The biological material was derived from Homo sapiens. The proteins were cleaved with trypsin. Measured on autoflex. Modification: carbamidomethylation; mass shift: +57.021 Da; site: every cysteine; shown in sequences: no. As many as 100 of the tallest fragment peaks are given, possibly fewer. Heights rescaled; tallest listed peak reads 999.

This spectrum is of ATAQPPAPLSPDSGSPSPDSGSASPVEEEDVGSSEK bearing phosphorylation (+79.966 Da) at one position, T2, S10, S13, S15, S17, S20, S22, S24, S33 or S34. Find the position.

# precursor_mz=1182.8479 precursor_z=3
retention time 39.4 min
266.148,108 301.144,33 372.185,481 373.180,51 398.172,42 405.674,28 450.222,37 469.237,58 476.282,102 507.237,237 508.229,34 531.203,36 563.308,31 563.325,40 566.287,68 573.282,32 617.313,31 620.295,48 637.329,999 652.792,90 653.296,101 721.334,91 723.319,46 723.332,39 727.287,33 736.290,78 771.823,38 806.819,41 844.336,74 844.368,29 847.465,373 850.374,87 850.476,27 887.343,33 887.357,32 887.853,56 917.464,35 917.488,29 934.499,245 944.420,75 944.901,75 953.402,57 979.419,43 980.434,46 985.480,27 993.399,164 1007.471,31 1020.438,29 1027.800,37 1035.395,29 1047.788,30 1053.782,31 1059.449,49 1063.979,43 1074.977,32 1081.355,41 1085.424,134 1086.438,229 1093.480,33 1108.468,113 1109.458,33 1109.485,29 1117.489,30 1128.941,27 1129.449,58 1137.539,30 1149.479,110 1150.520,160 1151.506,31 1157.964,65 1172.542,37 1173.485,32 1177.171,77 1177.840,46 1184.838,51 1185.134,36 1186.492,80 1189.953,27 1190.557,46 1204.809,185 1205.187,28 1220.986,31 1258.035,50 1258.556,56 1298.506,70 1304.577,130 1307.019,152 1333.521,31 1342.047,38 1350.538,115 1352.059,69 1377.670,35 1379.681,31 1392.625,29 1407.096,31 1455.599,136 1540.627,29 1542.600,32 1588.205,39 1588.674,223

It is on S24, making the peptide ATAQPPAPLSPDSGSPSPDSGSAS[Phospho]PVEEEDVGSSEK. The ions y_13++ at 736.290, y_14++ at 771.823 and y_14 at 1542.600 fit S24 and not S22. Take y_13++ at 736.290, y_14++ at 771.823 and y_14 at 1542.600: this evidence fits S24 and not S20. y_13++ at 736.290, y_14++ at 771.823 and y_19++ at 993.399: consistent with S24, not with S17.

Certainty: 90%
Also possible: ATAQPPAPLSPDSGSPSPDSGS[Phospho]ASPVEEEDVGSSEK (5%)
Assignments (first sequence): internal-PPA at 266.148, b_4 at 372.185, y_4 at 450.222, b_5 at 469.237, internal-PPAPL at 476.282, y_5 at 507.237, b_6 at 566.287, b_7-NH3 at 620.295, b_7 at 637.329, y_12++ at 652.792, y_12++ M+1 at 653.296, y_7 at 721.334, y_13-H2O++ at 727.287, y_13++ at 736.290, y_14++ at 771.823, y_15-NH3++ at 806.819, b_9 at 847.465, y_8 at 850.374, y_17++ at 887.357, y_17++ M+1 at 887.853, b_10-NH3 at 917.464, b_10 at 934.499, y_19-H3PO4++ at 944.420, y_9 at 979.419, y_19++ at 993.399, y_21++ at 1085.424, y_10 at 1108.468, y_22++ at 1128.941, y_22++ M+1 at 1129.449, p-NH3+++ at 1177.171, y_26-H3PO4++ at 1258.035, y_26-NH3++ at 1298.506, y_12 at 1304.577, y_26++ at 1307.019, y_27-NH3++ at 1342.047, y_27++ at 1350.538, b_15 at 1377.670, y_28++ at 1407.096, y_29++ at 1455.599, y_14 at 1542.600, y_32++ at 1588.205, y_16-H3PO4 at 1588.674